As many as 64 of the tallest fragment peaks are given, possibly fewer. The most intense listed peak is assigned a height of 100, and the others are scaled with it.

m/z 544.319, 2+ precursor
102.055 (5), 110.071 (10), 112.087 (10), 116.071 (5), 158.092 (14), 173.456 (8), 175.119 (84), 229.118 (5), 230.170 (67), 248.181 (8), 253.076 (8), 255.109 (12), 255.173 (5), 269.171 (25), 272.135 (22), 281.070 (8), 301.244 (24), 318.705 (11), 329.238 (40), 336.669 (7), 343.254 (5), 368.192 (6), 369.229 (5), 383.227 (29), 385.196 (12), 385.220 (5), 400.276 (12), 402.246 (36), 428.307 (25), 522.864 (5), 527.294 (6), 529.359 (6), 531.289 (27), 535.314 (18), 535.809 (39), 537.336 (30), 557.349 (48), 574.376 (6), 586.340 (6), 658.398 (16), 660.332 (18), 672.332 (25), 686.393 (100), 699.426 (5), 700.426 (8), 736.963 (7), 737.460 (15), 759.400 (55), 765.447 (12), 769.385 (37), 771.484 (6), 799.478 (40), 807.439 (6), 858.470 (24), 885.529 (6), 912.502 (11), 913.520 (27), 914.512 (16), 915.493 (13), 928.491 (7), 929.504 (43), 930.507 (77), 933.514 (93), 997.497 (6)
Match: [+229.1629]-VVEELNR (99%)
Modified residues: a TMT 6/10/11-plex tag on the N-terminus
Molecular formula: C44[13C]4H83N12[15N]O15
Theoretical neutral mass: 1086.6236 Da
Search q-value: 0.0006
Neutral mass: 1086.623 Da
Residues the ladder does not order: none
Assigned peaks:
- Imm-E, 102.055
- Imm-R-NH3, 112.087
- y_1-NH3+, 158.092
- y_1+, 175.119
- internal-VE, 229.118
- cleaved tag, 230.170
- y_2-NH3+, 272.135
- a_1+, 301.244
- b_1+, 329.238
- y_3-NH3+, 385.220
- y_3+, 402.246
- b_2+, 428.307
- a_3+, 529.359
- y_4+, 531.289
- prec-H2O++, 535.314
- prec-NH3++, 535.809
- b_3+, 557.349
- a_4+, 658.398
- y_5+, 660.332
- b_4+, 686.393
- y_6+, 759.400
- a_5+, 771.484
- b_5+, 799.478
- a_6+, 885.529
- b_6+, 913.520

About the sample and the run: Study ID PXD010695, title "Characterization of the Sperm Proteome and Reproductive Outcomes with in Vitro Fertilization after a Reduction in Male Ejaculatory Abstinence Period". Material from Homo sapiens was analysed. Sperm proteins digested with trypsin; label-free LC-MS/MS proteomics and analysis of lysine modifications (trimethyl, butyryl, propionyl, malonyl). Sample conditions: material: sperm from semen; clinical group: normal. The digestion used trypsin. Instrument and fragmentation method: Orbitrap Fusion, HCD.